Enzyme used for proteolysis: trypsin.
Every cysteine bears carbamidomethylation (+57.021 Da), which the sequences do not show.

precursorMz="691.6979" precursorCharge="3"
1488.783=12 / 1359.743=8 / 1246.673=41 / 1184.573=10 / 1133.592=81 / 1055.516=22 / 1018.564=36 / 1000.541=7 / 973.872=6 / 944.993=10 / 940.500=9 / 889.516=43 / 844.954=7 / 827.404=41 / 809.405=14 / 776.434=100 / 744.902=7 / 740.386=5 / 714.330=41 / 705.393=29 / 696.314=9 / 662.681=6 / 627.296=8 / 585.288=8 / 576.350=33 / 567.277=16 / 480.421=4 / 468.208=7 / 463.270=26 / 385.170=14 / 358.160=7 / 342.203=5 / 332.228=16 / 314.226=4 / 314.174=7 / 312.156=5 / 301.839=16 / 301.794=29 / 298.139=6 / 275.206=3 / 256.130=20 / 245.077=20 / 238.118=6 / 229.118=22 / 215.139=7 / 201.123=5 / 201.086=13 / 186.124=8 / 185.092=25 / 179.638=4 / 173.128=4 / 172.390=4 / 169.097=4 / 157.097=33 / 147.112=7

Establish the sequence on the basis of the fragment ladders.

The 3+ precursor ion, m/z 691.6979, has neutral mass 2072.072 Da.

The y series goes from the C-terminus, and its starting value is water plus a proton (19.018):
y1 147.112: +128.094 = K
y2 275.206: +128.094 = K
y3 332.228: +57.022 = G
y4 463.270: +131.042 = M
y5 576.350: +113.080 = L/I
y6 705.393: +129.043 = E
y7 776.434: +71.041 = A
y8 889.516: +113.082 = L/I
y9 1018.564: +129.048 = E
y10 1133.592: +115.028 = D
y11 1246.673: +113.081 = L/I
y12 1359.743: +113.070 = L/I
y13 1488.783: +129.040 = E
Remainder from the last y ion to MH+: 584.30 = residues left unassigned

Start at 1.007 (a proton) and follow the b series from the N-terminus:
b2 185.092: +184.085 = perhaps P + S (order unknown)
b3 256.130: +71.038 = A
b4 385.170: +129.040 = E
b6 585.288: +200.118 = perhaps L/I + S, or T + V (order unknown)
b7 714.330: +129.042 = E
b8 827.404: +113.074 = L/I
b9 940.500: +113.096 = L/I
b10 1055.516: +115.016 = D
b11 1184.573: +129.057 = E

Putting the steps together: [184.085]AE[200.118]ELLDELAELMGKK. This is not a full sequence. Each L may be isoleucine.

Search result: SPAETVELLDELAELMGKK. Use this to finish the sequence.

Gap 184.085 -> SP (184.085)
Gap 200.118 -> TV (200.116)
Total: 2072.071 Da calculated, 2072.072 Da from the precursor.

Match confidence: 0.95
Fragment assignments:
| m/z | ion |
|---|---|
| 147.112 | y1 |
| 275.206 | y2 |
| 332.228 | y3 |
| 463.270 | y4 |
| 576.350 | y5 |
| 705.393 | y6 |
| 776.434 | y7 |
| 889.516 | y8 |
| 1018.564 | y9 |
| 1133.592 | y10 |
| 1246.673 | y11 |
| 1359.743 | y12 |
| 1488.783 | y13 |
| 744.902 | y13++ |
| 844.954 | y15++ |
| 944.993 | y17++ |
| 662.681 | y18+++ |
| 185.092 | b2 |
| 256.130 | b3 |
| 385.170 | b4 |
| 585.288 | b6 |
| 714.330 | b7 |
| 827.404 | b8 |
| 940.500 | b9 |
| 1055.516 | b10 |
| 1184.573 | b11 |
| 1000.541 | y9-H2O |
| 238.118 | b3-H2O |
| 468.208 | b5-H2O |
| 567.277 | b6-H2O |
| 696.314 | b7-H2O |
| 809.405 | b8-H2O |
| 157.097 | a2 |
| 169.097 | int PA |
| 173.128 | int TV-CO |
| 186.124 | int GK |
| 201.086 | int AE |
| 201.123 | int TV |
| 229.118 | int VE |
| 245.077 | int DE |
| 298.139 | int PAE |
| 342.203 | int VEL |
| 358.160 | int LDE |
| 627.296 | int PAETVE |